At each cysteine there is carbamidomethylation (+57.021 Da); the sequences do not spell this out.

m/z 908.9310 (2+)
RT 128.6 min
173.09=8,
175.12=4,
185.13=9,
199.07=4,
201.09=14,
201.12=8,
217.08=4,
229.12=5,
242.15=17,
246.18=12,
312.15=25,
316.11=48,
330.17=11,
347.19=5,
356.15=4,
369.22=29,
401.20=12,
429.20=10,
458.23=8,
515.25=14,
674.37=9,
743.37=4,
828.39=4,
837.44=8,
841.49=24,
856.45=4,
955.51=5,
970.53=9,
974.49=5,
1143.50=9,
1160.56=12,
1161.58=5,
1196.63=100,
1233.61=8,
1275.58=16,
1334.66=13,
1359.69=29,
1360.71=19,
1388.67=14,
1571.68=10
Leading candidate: AEDILDADHYGLEEVK - 0.99
Calculated mass: 1815.8527 Da
Share of listed intensity explained: 33%
Bonds covered: 9 of 15
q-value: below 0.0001
Measured neutral mass: 1815.847 Da
Fragment assignments: 173.09 -> a2, 201.09 -> b2, 246.18 -> y2, 316.11 -> b3, 401.20 -> a4, 429.20 -> b4, 674.37 -> y6, 837.44 -> y7, 974.49 -> y8, 1143.50 -> b10, 1160.56 -> y10, 1275.58 -> y11, 1388.67 -> y12, 1571.68 -> b14
Likely also present: IAVAETYDVIVEPGGER, charge 2, m/z 909.47; its peaks: 175.12 -> y1, 185.13 -> b2, 515.25 -> y5, 743.37 -> y7, 856.45 -> y8, 1233.61 -> y11, 1334.66 -> y12

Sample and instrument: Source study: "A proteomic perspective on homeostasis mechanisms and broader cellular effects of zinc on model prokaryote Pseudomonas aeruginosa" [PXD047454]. This one is from Pseudomonas aeruginosa PAO1. Recorded for this sample: material: cells; medium: M9 minimal medium; time: 16 h (mid-log phase). Peptides were generated by digestion with trypsin. Analysis was carried out on Q Exactive.